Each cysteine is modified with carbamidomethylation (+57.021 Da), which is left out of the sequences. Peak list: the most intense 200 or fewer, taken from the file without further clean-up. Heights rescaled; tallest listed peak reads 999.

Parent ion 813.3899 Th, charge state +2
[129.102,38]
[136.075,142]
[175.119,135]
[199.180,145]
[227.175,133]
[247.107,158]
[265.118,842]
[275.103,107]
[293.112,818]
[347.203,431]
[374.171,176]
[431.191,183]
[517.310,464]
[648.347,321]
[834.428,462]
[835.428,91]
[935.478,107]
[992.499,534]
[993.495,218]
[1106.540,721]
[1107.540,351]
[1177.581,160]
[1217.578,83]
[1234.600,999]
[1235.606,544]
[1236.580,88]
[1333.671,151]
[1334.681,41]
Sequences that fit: {"EYVGANGTWMGITAR": 0.99}
Molecular formula: C71H108N20O22S; Calculated monoisotopic mass: 1624.7668 Da; Matched intensity: 93%; Backbone bonds with an ion: 11 of 14; Protein match: Iron ABC transporter, periplasmic iron-binding protein (PP_4881, Q88DE5); Neutral mass: 1624.765 Da
Peak annotations: 175.12 [y1], 347.20 [y3], 517.31 [y5], 648.35 [y6], 834.43 [y7], 935.48 [y8], 992.50 [y9], 1106.54 [y10], 1177.58 [y11], 1234.60 [y12], 1333.67 [y13], 293.11 [b2], 1217.58 [y12-NH3], 275.10 [b2-H2O], 374.17 [b3-H2O], 431.19 [b4-H2O], 265.12 [a2], 136.08 [imm Y], 835.43 [y7 isotope], 993.50 [y9 isotope], 1107.54 [y10 isotope], 1235.61 [y12 isotope], 1334.68 [y13 isotope]

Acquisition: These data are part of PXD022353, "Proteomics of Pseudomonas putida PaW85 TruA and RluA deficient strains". Biological source: Pseudomonas putida KT2440. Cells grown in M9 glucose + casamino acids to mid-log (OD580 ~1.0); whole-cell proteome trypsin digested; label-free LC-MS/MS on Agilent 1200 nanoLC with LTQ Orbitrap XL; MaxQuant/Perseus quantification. The sample: strain: PaW85 (KT2440 isogenic); material: whole cells; genotype: wild type; medium: M9 glucose + casamino acids; time: mid-log phase. The digest was prepared with trypsin. The experiment used LTQ Orbitrap XL as its mass spectrometer.